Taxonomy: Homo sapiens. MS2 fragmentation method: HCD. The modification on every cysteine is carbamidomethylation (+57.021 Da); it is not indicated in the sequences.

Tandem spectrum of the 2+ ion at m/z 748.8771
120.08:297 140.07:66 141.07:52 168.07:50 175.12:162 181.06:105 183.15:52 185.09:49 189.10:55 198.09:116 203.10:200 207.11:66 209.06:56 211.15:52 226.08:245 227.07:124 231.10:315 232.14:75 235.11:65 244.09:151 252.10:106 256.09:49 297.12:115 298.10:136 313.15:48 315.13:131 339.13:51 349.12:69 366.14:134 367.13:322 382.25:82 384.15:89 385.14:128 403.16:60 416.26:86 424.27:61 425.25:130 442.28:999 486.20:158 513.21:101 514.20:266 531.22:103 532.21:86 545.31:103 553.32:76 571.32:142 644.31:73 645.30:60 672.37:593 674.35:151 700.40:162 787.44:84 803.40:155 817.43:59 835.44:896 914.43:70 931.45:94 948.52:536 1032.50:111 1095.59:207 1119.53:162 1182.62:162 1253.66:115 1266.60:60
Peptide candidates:
1. QDASFLYTEPLGR (confidence 99%)
Modifications: none; Bonds covered: 10 of 12; Protein match: Phytanoyl-CoA dioxygenase domain-containing protein 1 (PHYHD1, Q5SRE7); Protein positions: 157-169; Taxon: Homo sapiens; Residues the ladder does not order: Q1-D2, P10-L11
Marked peaks: {"175.12": "y1", "232.14": "y2", "442.28": "y4", "571.32": "y5", "672.37": "y6", "835.44": "y7", "948.52": "y8", "1095.59": "y9", "1182.62": "y10", "1253.66": "y11", "244.09": "b2", "315.13": "b3", "424.27": "y4-H2O", "425.25": "y4-NH3", "553.32": "y5-H2O", "817.43": "y7-H2O", "226.08": "b2-H2O", "227.07": "b2-NH3", "297.12": "b3-H2O", "298.10": "b3-NH3", "384.15": "b4-H2O", "385.14": "b4-NH3", "531.22": "b5-H2O", "532.21": "b5-NH3", "644.31": "b6-H2O", "645.30": "b6-NH3", "183.15": "internal-PL-CO", "207.11": "internal-SF-CO", "211.15": "internal-PL", "235.11": "internal-SF", "120.08": "immonium F"}
Probable co-eluting peptide: TEFSTQEEEQLR, 2+, precursor 748.85. Ions: b2 231.10, y3 416.26, y4 545.31, y5 674.35, y6 803.40, y7 931.45, y8 1032.50, y9 1119.53, y10 1266.60